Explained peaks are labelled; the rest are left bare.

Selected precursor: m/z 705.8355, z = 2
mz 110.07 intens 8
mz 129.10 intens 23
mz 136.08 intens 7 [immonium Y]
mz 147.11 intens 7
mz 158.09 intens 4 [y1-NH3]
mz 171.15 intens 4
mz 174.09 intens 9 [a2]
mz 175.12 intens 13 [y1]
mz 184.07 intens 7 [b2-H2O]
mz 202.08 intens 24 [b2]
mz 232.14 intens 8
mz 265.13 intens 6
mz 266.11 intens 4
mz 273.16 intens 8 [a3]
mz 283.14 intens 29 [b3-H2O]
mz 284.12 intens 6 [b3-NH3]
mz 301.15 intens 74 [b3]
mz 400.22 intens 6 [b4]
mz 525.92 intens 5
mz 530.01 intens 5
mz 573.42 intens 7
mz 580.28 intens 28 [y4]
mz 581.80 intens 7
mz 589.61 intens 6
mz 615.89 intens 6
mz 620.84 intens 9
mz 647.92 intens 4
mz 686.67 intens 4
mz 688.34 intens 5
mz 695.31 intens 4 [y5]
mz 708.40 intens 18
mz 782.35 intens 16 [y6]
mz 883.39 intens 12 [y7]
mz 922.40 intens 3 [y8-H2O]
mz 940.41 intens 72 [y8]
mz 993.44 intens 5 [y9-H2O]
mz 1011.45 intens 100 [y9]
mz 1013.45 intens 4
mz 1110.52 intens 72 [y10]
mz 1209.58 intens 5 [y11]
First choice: NSVVAGTSDYNQR
Est. probability: 99%
Chemical formula: C57H91N19O23
Monoisotopic mass: 1409.6535 Da
Explained intensity: 78%
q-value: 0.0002
From protein: Uncharacterized protein (Tb08.29H22.780, Q57VZ5)
Order taken from the database: N1-S2, Y10-Q12

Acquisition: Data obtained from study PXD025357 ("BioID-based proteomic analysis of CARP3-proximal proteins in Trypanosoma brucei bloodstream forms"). Organism: Trypanosoma brucei. BioID streptavidin enrichment; short SDS-PAGE single band, reduction, alkylation, in-gel trypsin digest; nanoLC C18 108 min gradient on Q Exactive, positive mode, top-12 data-dependent HCD. Conditions of this sample: material: cells; time: bloodstream form. Proteins were subjected to digestion with trypsin. Recorded on Q Exactive. Note that fragments of known charge are reported as if singly charged.